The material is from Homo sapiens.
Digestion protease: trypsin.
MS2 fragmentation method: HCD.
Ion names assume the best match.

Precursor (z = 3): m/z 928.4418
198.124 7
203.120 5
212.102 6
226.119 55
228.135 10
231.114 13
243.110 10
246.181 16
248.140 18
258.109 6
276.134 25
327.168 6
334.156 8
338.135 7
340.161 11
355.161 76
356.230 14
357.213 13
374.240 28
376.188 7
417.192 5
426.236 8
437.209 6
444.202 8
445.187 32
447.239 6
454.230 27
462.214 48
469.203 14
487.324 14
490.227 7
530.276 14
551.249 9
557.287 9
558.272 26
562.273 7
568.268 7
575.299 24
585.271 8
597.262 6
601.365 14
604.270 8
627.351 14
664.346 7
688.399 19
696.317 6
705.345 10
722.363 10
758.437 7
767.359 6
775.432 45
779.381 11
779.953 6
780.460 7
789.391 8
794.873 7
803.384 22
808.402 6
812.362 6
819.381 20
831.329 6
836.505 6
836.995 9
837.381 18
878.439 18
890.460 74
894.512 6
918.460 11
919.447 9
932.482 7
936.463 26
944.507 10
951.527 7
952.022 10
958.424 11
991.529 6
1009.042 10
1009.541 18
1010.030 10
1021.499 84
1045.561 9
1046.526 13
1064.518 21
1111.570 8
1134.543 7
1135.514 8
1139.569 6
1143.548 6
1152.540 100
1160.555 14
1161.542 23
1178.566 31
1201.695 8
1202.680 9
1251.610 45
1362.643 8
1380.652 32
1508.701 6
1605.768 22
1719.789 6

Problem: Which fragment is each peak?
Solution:
246.181 y2+
374.240 y3+
487.324 y4+
601.365 y5+
688.399 y6+
775.432 y7+
890.460 y8+
1021.499 y9+
1152.540 y10+
1251.610 y11+
1380.652 y12+
1508.701 y13+
1605.768 y14+
803.384 y14++
276.134 b2+
462.214 b3+
575.299 b4+
722.363 b5+
936.463 b7+
1064.518 b8+
1178.566 b9+
356.230 y3-H2O+
357.213 y3-NH3+
1135.514 y10-NH3+
1362.643 y12-H2O+
794.873 y14-NH3++
444.202 b3-H2O+
445.187 b3-NH3+
557.287 b4-H2O+
558.272 b4-NH3+
705.345 b5-NH3+
819.381 b6-H2O+
918.460 b7-H2O+
1160.555 b9-H2O+
248.140 a2+
198.124 internal PQ-CO
212.102 internal NP
226.119 internal PQ
228.135 internal VQ
243.110 internal QN
258.109 internal QE
334.156 internal FW
340.161 internal QNP
355.161 internal PQE
376.188 internal IFD
447.239 internal FWI
454.230 internal PQEV
469.203 internal NPQE
490.227 internal FDVQ
585.271 internal PQEVM

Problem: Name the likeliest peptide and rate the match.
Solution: QFWIFDVQNPQEVMMN[+0.9840]SSNIQVK
ID confidence: 99%

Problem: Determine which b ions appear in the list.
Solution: b2, b3, b4, b5, b7, b8 and b9.

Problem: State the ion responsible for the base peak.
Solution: The ion y10+ accounts for m/z 1152.540: the last 10 residues (MMNSSNIQVK), charge 1+.